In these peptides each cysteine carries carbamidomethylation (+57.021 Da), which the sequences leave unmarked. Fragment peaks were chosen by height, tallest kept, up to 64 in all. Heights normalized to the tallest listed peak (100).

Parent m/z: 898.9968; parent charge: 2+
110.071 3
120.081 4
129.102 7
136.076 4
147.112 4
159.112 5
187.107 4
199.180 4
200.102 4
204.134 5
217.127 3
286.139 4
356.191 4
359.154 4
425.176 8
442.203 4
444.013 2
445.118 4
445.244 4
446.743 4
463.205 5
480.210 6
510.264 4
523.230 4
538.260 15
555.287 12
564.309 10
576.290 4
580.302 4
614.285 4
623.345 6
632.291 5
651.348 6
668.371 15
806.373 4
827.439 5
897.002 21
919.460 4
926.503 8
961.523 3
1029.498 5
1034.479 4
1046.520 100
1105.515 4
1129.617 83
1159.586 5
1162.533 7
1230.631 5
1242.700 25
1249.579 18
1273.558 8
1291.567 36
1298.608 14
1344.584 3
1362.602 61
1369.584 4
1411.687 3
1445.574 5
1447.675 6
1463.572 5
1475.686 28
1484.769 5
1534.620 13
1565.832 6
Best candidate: GAAQNIIPASTGAAK[+72.0211]AVGK
Confidence: outside chance
Ion assignments:
110.071 3 ?
120.081 4 ?
129.102 7 y1-H2O
136.076 4 ?
147.112 4 y1
159.112 5 ?
187.107 4 y2-NH3
199.180 4 ?
200.102 4 b3
204.134 5 y2
217.127 3 ?
286.139 4 ?
356.191 4 int. QNI
359.154 4 ?
425.176 8 b5-NH3
442.203 4 b5
444.013 2 ?
445.118 4 ?
445.244 4 ?
446.743 4 ?
463.205 5 ?
480.210 6 ?
510.264 4 ?
523.230 4 ?
538.260 15 b6-NH3
555.287 12 b6
564.309 10 ?
576.290 4 ?
580.302 4 ?
614.285 4 ?
623.345 6 ?
632.291 5 ?
651.348 6 b7-NH3
668.371 15 b7
806.373 4 ?
827.439 5 ?
897.002 21 ?
919.460 4 ?
926.503 8 ?
961.523 3 y10
1029.498 5 ?
1034.479 4 ?
1046.520 100 ?
1105.515 4 ?
1129.617 83 y12
1159.586 5 ?
1162.533 7 ?
1230.631 5 ?
1242.700 25 y13
1249.579 18 ?
1273.558 8 ?
1291.567 36 ?
1298.608 14 ?
1344.584 3 ?
1362.602 61 ?
1369.584 4 ?
1411.687 3 ?
1445.574 5 ?
1447.675 6 ?
1463.572 5 ?
1475.686 28 ?
1484.769 5 ?
1534.620 13 ?
1565.832 6 ?

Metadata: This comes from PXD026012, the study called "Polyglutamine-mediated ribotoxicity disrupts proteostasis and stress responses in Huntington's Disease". The study covers Homo sapiens and Mus musculus. Sample details: method: HCD, Orbitrap MS/MS peak list (MaxQuant). Digested with trypsin. The peak lists were processed by MaxQuant, which moves fragments of known charge to their 1+ m/z.